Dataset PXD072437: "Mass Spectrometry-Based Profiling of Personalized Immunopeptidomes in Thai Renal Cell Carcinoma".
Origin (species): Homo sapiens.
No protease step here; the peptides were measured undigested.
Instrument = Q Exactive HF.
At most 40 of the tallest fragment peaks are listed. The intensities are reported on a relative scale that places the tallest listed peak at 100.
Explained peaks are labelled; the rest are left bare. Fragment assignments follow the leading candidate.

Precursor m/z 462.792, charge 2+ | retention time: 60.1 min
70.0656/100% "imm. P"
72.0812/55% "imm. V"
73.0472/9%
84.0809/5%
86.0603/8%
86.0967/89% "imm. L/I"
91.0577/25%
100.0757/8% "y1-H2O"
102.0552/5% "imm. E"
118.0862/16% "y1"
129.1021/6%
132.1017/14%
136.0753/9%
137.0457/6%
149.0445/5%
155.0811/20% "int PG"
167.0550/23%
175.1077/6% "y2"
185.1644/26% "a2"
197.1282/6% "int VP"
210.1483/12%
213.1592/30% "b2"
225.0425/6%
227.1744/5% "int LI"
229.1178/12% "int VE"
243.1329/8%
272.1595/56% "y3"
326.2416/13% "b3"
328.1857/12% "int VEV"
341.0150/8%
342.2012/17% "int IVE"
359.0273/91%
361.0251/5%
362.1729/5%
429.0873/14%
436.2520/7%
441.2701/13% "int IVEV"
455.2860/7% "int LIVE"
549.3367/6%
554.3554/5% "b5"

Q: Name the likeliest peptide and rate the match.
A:
  VLIVEVPGV (confidence 99%)

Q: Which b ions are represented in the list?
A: b2, b3 and b5.

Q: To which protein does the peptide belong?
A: Adenylate cyclase type 5 (ADCY5, O95622), residues 944 to 952.

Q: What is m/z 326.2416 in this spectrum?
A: m/z 326.2416 is labelled b3, which refers to the first 3 residues (VLI), charge 1+.